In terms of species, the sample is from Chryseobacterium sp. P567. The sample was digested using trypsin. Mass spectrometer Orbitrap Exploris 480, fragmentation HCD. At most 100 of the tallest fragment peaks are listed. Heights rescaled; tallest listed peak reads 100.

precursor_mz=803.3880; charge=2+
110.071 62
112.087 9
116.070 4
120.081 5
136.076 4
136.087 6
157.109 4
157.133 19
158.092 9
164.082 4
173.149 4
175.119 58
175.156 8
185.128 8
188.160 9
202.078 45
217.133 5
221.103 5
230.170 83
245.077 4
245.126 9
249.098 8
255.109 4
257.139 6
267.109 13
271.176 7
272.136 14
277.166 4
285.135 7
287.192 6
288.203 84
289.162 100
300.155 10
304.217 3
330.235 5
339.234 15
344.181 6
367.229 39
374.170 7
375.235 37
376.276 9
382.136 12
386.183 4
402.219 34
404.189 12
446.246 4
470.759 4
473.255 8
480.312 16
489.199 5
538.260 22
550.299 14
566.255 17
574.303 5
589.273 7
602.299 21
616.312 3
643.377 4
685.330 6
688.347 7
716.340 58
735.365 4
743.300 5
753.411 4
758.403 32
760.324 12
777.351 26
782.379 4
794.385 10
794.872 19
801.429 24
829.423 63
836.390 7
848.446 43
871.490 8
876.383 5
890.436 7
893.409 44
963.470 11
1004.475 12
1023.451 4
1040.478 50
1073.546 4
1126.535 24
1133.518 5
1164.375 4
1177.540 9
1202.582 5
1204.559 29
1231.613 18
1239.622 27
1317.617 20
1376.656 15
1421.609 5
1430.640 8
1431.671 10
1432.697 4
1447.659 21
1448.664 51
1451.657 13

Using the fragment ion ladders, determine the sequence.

For the precursor at m/z 803.3880 in charge state 2+, the neutral mass is 1604.761 Da.

For the y series, read from the C-terminus and start from water plus a proton (19.018):
y1 175.119: +156.101 = R
y2 289.162: +114.043 = N
y3 404.189: +115.027 = D
y 777.351: +373.162 = residues left unassigned
y 890.436: +113.085 = L/I
y 1004.475: +114.039 = N
y 1133.518: +129.043 = E
y 1204.559: +71.041 = A
Delta mass, final y ion to intact peptide (MH+): 401.21 = maybe D + G, after taking off the terminal +229.16; order not shown

Start at 1.007 (a proton) and follow the b series from the N-terminus:
b1 287.192: +286.185 = G with the terminal +229.16
b2 402.219: +115.027 = D
b3 473.255: +71.036 = A
b4 602.299: +129.044 = E
b5 716.340: +114.041 = N
b6 829.423: +113.083 = L/I
b8 1073.546: +244.123 = maybe F + P, or L/I + M; order not shown
b9 1202.582: +129.036 = E
b10 1317.617: +115.035 = D
MH+ - H2O - last b ion: 270.14 = maybe N + R; order not shown

These steps get as far as [+229.1629]-GDAENL[244.123]EDNR, leaving the gaps open. L = Leu or Ile.

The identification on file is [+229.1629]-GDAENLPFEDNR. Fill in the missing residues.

- PF: calculated 244.121, observed 244.123
Its calculated mass is 1604.763 Da, and the precursor gives 1604.761.

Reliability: 99%
Explained peaks: 112.087 (Imm-R-NH3) | 120.081 (Imm-F) | 157.109 (y1-H2O) | 158.092 (y1-NH3) | 175.119 (y1) | 230.170 (intact tag) | 272.136 (y2-NH3) | 287.192 (b1) | 289.162 (y2) | 374.170 (int(PFE)) | 402.219 (b2) | 404.189 (y3) | 473.255 (b3) | 489.199 (int(PFED)) | 574.303 (a4) | 602.299 (b4) | 688.347 (a5) | 716.340 (b5) | 760.324 (y6-NH3) | 777.351 (y6) | 794.385 (p-H2O^2) | 794.872 (p-NH3^2) | 801.429 (a6) | 829.423 (b6) | 890.436 (y7) | 1004.475 (y8) | 1073.546 (b8) | 1133.518 (y9) | 1202.582 (b9) | 1204.559 (y10) | 1317.617 (b10)